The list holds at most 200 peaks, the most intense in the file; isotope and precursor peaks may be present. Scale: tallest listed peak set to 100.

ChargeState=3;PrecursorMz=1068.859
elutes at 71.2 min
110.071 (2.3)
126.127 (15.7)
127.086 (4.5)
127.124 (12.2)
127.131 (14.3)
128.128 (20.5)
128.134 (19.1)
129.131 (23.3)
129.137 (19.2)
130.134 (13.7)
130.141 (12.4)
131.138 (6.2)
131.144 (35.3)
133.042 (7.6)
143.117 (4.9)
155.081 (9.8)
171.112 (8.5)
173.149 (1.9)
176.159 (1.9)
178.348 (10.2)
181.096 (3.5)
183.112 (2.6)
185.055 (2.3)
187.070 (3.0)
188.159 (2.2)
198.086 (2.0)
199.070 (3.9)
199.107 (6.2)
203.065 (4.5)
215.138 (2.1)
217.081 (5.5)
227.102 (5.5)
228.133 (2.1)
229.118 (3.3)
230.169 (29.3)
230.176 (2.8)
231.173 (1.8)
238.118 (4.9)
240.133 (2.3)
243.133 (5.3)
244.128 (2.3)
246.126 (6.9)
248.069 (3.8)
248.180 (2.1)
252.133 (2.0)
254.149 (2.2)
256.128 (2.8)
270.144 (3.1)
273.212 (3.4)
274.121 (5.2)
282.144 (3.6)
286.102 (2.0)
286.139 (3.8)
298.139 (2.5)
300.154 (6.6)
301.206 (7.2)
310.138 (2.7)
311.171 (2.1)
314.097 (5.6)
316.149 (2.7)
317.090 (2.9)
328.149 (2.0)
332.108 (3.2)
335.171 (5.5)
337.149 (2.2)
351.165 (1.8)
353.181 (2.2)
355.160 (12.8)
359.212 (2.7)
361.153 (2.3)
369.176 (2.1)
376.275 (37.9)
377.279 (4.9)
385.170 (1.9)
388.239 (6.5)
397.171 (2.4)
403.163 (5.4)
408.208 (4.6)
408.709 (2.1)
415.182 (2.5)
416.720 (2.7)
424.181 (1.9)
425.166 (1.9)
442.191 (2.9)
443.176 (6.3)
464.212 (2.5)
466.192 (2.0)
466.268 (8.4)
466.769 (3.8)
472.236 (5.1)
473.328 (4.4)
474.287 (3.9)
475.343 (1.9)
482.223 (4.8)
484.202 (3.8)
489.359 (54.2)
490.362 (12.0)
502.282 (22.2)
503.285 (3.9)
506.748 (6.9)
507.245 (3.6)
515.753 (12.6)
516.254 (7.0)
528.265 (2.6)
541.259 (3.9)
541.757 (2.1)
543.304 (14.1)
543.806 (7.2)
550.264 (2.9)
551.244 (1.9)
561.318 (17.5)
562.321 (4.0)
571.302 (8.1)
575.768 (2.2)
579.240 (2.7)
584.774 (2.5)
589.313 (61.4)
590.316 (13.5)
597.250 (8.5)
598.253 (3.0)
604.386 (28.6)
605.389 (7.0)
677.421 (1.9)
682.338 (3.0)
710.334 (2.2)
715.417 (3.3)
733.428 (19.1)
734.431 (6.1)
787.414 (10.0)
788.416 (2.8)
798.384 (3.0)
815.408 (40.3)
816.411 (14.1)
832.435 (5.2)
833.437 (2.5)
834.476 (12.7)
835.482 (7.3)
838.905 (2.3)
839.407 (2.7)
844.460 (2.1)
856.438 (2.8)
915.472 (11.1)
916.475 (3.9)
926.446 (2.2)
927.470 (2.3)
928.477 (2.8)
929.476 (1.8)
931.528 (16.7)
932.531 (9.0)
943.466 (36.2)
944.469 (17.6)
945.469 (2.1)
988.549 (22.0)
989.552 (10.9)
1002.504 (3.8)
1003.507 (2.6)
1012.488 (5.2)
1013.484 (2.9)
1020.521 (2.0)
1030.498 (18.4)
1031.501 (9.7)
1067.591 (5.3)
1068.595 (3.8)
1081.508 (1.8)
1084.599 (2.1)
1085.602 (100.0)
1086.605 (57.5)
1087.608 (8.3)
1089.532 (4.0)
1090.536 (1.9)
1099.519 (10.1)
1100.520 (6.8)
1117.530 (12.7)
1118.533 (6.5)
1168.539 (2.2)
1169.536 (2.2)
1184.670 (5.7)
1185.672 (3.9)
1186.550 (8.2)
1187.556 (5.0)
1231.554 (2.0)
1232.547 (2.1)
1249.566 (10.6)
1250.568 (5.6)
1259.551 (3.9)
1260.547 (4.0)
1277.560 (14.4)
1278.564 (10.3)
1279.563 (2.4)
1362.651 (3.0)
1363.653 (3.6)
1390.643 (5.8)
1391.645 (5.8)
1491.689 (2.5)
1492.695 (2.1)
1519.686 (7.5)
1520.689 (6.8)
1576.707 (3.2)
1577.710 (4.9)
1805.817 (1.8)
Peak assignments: reporter 126.127, int PG-CO 127.086, reporter 127.124, reporter 127.131, reporter 128.128, reporter 128.134, reporter 129.131, reporter 129.137, reporter 130.134, reporter 130.141, reporter 131.138, reporter 131.144, imm(C(cam)) 133.042, int GL-CO 143.117, int PG 155.081, int GL 171.112, int PT-H2O 181.096, int DS-H2O 185.055, int EG 187.070, int SE-H2O 199.070, int PT 199.107, int DS 203.065, int LE-CO 215.138, int SE 217.081, int PE 227.102, int LD 229.118, whole tag 230.169, whole tag isotope 231.173, int GPT-H2O 238.118, int LE 243.133, int C[+57.0215]L-CO 246.126, int SC[+57.0215] 248.069, int PGP 252.133, int VPG 254.149, int GPT 256.128, a1 273.212, int C[+57.0215]L 274.121, int LEG-H2O 282.144, int GLD 286.139, int LDS-H2O 298.139, int LEG 300.154, b1 301.206, int PTE-H2O 310.138, int DSE-H2O 314.097, int LDS 316.149, int PTE 328.149, int DSE 332.108, int PEQ-H2O 337.149, int PGPT 353.181, int PEQ 355.160, int SC[+57.0215]L 361.153, y1 376.275, y1 isotope 377.279, int GPTE 385.170, b2 388.239, int C[+57.0215]LE 403.163, int EGLD 415.182, int SPEQ 442.191, int PTED 443.176, y6^2+ 466.268, y6^2+ isotope 466.769, a3 474.287, int PGPTE 482.223, y2 489.359, y2 isotope 490.362, b3 502.282, b3 isotope 503.285, y8^2+ 543.304, y8^2+ isotope 543.806, a4 561.318, a4 isotope 562.321, b4-H2O 571.302, b4 589.313, b4 isotope 590.316, int PGPTED 597.250, int PGPTED isotope 598.253, y3 604.386, y3 isotope 605.389, y4-H2O 715.417, y4 733.428, y4 isotope 734.431, a6 787.414, a6 isotope 788.416, b6-NH3 798.384, b6 815.408, b6 isotope 816.411, y5 834.476, y5 isotope 835.482, a7 915.472, a7 isotope 916.475, b7-NH3 926.446, y6 931.528, y6 isotope 932.531, b7 943.466, b7 isotope 944.469, b7 2nd isotope 945.469, y7 988.549, y7 isotope 989.552, a8 1002.504, a8 isotope 1003.507, b8-H2O 1012.488, b8-H2O isotope 1013.484, b8 1030.498, b8 isotope 1031.501, y8 1085.602, y8 isotope 1086.605, y8 2nd isotope 1087.608, a9 1089.532, a9 isotope 1090.536, b9-H2O 1099.519, b9-H2O isotope 1100.520, b9 1117.530, b9 isotope 1118.533, y9 1184.670, y9 isotope 1185.672, a10 1249.566, a10 isotope 1250.568, b10-H2O 1259.551, b10-H2O isotope 1260.547, b10 1277.560, b10 isotope 1278.564, b10 2nd isotope 1279.563, a11 1362.651, a11 isotope 1363.653, b11 1390.643, b11 isotope 1391.645, a12 1491.689, a12 isotope 1492.695, b12 1519.686, b12 isotope 1520.689, b13 1576.707, b13 isotope 1577.710
Peptide: [+229.1629]-ASNSPEQSSC[+57.0215]LEGLDSEVPGPTEDLK[+229.1629]
How sure: firm, 99%
Chemical formula: C128[13C]8H220N32[15N]2O52S; Monoisotopic mass: 3203.5546 Da; Matched intensity: 86%; Neutral mass: 3203.555 Da; Order taken from the database: P5-E6, L14-E17

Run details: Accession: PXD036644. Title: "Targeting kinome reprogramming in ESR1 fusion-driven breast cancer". Species in the dataset: Homo sapiens and Mus musculus. Conditions of this sample: material: patient-derived xenograft tumor; clinical group: ER-positive breast cancer; fraction: 05. Proteins were digested with trypsin. These are HCD spectra acquired on LTQ Orbitrap.